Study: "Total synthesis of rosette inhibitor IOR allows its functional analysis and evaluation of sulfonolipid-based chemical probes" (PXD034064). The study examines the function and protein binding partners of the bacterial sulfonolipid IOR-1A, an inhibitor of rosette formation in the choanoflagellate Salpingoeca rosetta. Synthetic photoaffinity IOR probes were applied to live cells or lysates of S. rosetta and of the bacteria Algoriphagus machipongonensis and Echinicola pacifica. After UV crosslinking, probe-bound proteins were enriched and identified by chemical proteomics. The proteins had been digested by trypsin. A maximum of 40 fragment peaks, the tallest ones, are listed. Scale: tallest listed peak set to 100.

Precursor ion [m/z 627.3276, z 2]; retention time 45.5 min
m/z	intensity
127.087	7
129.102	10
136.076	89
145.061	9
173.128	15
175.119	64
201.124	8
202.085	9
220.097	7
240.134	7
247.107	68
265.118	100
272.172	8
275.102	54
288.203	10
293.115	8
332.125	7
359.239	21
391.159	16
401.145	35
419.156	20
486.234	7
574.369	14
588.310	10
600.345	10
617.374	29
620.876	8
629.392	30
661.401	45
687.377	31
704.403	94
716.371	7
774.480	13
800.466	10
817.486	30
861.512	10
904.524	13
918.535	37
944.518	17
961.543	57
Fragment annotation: 136.08 [immonium Y], 145.06 [int GS], 173.13 [int SL-CO], 175.12 [y1+], 201.12 [int SL], 265.12 [a2+], 275.10 [b2-H2O+], 288.20 [y2+], 293.12 [b2+], 332.13 [b3-H2O+], 359.24 [y3+], 419.16 [b4-H2O+], 600.35 [y5-NH3+], 617.37 [y5+], 687.38 [y6-NH3+], 704.40 [y6+], 800.47 [y7-NH3+], 817.49 [y7+], 904.52 [y8+], 944.52 [y9-NH3+], 961.54 [y9+]
Candidate sequences:
- EYGSLSSK[Carbamyl]AIR (confidence 0.90)
PTMs: carbamylation on K8 | Elemental formula: C53H88N16O19 | Monoisotopic mass: 1252.6412 Da | Precursor mass error: -0.4 ppm | Share of listed intensity explained: 67% | Backbone bonds with an ion: 8 of 10 | Protein match: CRISPR-associated endonuclease Cas9 (cas9, A0A918Q1A5) | Position in protein: 646-656 | Precursor neutral mass: 1252.641 Da | Order not shown by the fragments: E1-Y2, S7-K8